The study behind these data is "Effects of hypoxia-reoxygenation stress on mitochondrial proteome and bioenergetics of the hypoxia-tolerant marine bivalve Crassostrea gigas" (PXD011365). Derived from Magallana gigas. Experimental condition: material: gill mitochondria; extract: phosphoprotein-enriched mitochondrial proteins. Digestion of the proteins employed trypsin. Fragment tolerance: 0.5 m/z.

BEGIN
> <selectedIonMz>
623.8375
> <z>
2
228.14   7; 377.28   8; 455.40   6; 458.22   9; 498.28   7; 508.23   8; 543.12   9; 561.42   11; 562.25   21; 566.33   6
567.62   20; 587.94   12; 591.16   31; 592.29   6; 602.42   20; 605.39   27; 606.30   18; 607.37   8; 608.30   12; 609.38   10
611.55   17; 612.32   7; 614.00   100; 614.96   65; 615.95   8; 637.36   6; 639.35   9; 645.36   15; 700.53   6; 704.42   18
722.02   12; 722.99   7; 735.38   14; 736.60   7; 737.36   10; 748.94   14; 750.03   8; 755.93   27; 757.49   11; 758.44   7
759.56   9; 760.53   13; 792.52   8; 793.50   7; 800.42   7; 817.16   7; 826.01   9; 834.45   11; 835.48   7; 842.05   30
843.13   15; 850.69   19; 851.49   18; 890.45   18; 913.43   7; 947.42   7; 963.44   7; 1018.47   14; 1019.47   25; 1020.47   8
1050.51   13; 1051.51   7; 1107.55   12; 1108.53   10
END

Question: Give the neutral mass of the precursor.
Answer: 1245.660 Da; that is (m/z − 1.00728) times 2.

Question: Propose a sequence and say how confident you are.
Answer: INEWLTLTEK - 99%

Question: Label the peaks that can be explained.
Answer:
228.14  b2
377.28  y3
543.12  b4
591.16  y5
592.29  y5 iso1
639.35  b5-NH3
704.42  y6
757.49  b6
890.45  y7
1019.47  y8
1020.47  y8 iso1

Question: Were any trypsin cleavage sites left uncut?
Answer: Missed sites: 0.

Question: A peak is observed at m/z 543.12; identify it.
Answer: The signal at m/z 543.12 is annotated b4: the first 4 residues (INEW), charge 1+.

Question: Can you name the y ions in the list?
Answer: y3, y5, y6, y7 and y8.